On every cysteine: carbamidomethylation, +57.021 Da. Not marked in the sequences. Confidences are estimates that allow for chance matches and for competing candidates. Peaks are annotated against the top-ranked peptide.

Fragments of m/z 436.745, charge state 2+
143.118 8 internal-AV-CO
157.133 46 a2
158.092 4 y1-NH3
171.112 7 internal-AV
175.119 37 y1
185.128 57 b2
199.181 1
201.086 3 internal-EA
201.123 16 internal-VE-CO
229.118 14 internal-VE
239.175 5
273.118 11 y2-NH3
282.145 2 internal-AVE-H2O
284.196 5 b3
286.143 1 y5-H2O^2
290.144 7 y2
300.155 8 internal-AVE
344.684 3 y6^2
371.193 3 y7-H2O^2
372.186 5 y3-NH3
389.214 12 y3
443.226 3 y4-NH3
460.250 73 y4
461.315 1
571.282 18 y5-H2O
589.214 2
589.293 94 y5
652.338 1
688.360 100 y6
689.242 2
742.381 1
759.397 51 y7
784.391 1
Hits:
* LAVEAVDR - confident
Modified residues: none; Chemical formula: C37H65N11O13; Cleavages seen: 7 of 7; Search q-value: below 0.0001; Order not fixed by the main ion series: none

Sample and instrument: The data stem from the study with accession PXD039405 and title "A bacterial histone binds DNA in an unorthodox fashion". Proteolysis was carried out with trypsin. Fragmentation was done with HCD.